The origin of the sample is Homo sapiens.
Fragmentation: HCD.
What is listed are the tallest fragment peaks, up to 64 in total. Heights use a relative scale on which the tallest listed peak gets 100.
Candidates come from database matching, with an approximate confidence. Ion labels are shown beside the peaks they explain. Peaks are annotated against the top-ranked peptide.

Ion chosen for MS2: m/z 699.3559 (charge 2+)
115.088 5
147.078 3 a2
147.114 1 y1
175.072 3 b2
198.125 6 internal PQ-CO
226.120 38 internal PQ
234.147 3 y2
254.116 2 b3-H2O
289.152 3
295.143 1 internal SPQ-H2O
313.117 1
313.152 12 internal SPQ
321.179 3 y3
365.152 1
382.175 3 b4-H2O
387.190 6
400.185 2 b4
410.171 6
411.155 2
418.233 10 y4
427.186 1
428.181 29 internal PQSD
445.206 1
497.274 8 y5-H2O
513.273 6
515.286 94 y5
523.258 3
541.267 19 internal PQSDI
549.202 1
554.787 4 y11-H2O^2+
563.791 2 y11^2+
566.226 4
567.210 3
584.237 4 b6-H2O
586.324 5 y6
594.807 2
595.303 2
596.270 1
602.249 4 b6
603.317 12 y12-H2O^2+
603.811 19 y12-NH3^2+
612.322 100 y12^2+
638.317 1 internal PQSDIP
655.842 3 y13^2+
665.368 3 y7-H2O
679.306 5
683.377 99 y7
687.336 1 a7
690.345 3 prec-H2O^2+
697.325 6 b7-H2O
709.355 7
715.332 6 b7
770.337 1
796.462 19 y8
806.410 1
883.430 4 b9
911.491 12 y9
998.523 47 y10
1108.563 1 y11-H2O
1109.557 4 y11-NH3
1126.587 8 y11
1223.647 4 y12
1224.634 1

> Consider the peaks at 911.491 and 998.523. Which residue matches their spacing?
Gap of 87.032 observed, consistent with residue mass 87.032 for serine (S).

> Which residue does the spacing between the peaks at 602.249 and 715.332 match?
Difference 113.083, in line with leucine or isoleucine (L/I) (residue mass 113.084).

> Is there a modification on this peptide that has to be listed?
Negative.

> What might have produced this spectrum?
SSPQSDIPAPPSSK (secure, 99%)

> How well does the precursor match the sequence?
theoretical_mz=699.3490; error=+9.9 ppm.

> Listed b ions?
b2, b4, b6, b7 and b9.

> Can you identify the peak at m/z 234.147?
Ion y2 is the peak at m/z 234.147: the last 2 residues (SK), charge 1+.

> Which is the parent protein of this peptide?
Neutrophil cytosol factor 2 (NCF2, P19878), residues 311 to 324.